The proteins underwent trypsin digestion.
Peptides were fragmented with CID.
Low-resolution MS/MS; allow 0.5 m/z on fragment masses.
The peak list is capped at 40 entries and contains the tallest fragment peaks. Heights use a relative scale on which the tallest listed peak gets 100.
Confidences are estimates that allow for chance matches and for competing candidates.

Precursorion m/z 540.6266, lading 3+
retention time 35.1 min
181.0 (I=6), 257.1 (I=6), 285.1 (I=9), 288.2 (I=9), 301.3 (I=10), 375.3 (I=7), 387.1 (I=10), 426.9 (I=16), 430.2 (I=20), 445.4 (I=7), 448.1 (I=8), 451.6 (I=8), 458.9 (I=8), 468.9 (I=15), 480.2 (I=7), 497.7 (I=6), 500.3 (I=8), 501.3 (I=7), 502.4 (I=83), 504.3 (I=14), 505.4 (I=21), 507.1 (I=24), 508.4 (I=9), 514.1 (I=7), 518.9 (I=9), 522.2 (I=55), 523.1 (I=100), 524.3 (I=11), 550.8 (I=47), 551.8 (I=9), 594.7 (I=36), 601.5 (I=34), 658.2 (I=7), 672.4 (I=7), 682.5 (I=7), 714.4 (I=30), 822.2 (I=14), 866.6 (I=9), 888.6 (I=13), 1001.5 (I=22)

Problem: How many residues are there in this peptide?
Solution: A total of 14 residues.

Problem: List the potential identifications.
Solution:
#1 EFGVTKDEIVDVLR: high, 99%

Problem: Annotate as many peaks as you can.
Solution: 502.4 (y4), 550.8 (b10-H2O^2), 594.7 (y10^2), 601.5 (y5), 714.4 (y6), 1001.5 (b9-H2O), 301.3 (y5^2), 387.1 (y3), 288.2 (y2), 480.2 (y8^2), 672.4 (y12^2), 497.7 (y13^3)